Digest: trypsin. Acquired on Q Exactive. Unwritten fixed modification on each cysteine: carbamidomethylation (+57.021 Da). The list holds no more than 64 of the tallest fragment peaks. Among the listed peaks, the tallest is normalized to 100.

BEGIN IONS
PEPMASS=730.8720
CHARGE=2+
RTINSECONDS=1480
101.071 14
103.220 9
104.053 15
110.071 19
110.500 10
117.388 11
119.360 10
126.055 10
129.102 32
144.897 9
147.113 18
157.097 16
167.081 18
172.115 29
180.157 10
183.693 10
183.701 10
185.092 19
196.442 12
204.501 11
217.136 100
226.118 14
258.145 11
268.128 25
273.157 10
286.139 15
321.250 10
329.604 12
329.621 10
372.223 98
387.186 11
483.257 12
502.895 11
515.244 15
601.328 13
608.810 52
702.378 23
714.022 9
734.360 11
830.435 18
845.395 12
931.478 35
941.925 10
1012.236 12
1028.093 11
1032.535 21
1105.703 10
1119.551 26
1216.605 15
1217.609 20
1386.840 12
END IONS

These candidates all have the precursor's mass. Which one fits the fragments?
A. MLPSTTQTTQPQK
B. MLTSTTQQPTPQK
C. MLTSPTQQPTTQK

(A)

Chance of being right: 0.99
Labelled peaks: 101.071: Q immonium, 104.053: M immonium, 129.102: y1-H2O, 147.113: y1, 157.097: internal-PS-CO, 167.081: internal-PS-H2O, 185.092: internal-PS, 217.136: a2, 226.118: internal-QP, 258.145: y2-NH3, 268.128: internal-PST-H2O, 286.139: internal-PST, 372.223: y3, 387.186: internal-PSTT, 483.257: y4-NH3, 515.244: internal-PSTTQ, 601.328: y5, 608.810: y11 2+, 702.378: y6, 830.435: y7, 931.478: y8, 1032.535: y9, 1119.551: y10, 1216.605: y11, 1217.609: y11 13C